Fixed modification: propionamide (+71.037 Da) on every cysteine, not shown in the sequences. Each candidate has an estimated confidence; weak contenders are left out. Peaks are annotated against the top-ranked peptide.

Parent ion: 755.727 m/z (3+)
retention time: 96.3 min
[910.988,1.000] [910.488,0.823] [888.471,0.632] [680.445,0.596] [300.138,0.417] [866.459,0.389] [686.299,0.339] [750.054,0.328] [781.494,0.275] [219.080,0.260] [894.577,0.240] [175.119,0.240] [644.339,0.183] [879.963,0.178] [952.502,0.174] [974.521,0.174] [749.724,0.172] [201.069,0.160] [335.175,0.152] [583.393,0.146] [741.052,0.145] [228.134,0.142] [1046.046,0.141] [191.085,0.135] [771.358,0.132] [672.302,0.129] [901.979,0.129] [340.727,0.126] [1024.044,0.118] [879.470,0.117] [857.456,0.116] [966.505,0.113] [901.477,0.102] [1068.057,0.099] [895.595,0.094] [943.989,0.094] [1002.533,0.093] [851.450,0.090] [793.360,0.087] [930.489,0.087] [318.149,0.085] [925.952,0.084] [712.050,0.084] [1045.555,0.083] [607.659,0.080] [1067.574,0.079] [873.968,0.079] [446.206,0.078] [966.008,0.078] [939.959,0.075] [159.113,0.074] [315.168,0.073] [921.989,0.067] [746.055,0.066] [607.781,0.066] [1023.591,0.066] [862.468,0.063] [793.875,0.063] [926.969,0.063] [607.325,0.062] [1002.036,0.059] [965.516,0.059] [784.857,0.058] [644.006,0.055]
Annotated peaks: 175.119 y1 +R | 583.393 y5 | 680.445 y6 +P | 340.727 y6(2+) | 781.494 y7 +T | 894.577 y8 +I | 910.488 y17(2+) | 974.521 y18(2+) +Q | 1024.044 y19(2+) +V | 1067.574 y20(2+) +S | 712.050 y20(3+) | 219.080 b2 +MS | 318.149 b3 +V | 446.206 b4 +Q | 901.477 y17-H2O(2+) | 901.979 y17-NH3(2+) | 965.516 y18-H2O(2+) | 966.008 y18-NH3(2+) | 201.069 b2-H2O | 300.138 b3-H2O | 191.085 a2 | 749.724 precursor-H2O(3+) | 750.054 precursor-NH3(3+) | 228.134 int(VQ) | 315.168 int(SVQ) | 910.988 y17(2+) 13C | 966.505 y18-NH3(2+) 13C
Match: MSVQPTVSLGGFEITPPVVLR + a calcium ion in place of two protons (+37.947 Da) (site open)
Estimated confidence: 40%
Runners-up: none

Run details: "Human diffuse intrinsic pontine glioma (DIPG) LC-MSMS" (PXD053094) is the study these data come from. The specimen is from Homo sapiens. Recorded for this sample: material: anti-Flag immunoprecipitate from whole-cell lysate; extract: Flag affinity pull-down, SDS-PAGE gel bands. The protease used was trypsin. Spectra were acquired by HCD fragmentation; the instrument was Q Exactive HF.